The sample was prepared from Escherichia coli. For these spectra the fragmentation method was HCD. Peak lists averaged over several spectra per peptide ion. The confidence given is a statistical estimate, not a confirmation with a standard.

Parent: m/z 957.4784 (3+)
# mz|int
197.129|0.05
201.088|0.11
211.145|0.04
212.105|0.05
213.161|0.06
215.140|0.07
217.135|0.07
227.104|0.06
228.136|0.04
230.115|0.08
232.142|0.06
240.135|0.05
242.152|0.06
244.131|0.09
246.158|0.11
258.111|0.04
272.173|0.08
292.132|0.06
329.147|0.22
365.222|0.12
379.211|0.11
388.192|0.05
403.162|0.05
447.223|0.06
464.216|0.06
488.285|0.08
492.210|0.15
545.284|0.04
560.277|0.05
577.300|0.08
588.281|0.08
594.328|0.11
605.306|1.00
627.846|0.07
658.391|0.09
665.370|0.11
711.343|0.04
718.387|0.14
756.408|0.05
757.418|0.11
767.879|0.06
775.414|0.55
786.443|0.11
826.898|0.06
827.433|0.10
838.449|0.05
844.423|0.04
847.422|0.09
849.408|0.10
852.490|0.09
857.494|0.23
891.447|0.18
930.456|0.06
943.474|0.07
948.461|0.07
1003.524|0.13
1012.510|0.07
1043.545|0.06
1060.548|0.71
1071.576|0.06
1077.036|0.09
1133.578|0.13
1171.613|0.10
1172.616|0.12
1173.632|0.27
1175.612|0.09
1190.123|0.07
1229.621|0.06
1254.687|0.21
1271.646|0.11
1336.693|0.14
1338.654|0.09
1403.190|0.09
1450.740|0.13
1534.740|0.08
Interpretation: AEQYLLENETTKNYLGIDGIPEFGR 80%; AEQYLLENETTKNYLGIDGLPEFGR 20%
Fragment matches (first sequence):
- 201.088: b2
- 211.145: internal IP
- 227.104: internal PE
- 230.115: internal EQ-CO
- 232.142: y2
- 258.111: internal EQ
- 292.132: internal QY
- 329.147: b3
- 379.211: y3
- 464.216: a4
- 492.210: b4
- 718.387: b6
- 767.879: b13++
- 775.414: y7
- 847.422: b7
- 849.408: b14++
- 1003.524: y9
- 1012.510: y18++
- 1060.548: y10
- 1077.036: b19++
- 1133.578: b20++
- 1173.632: y11
- 1190.123: y21++
- 1271.646: y22++
- 1336.693: y12
- 1450.740: y13
- 1534.740: b13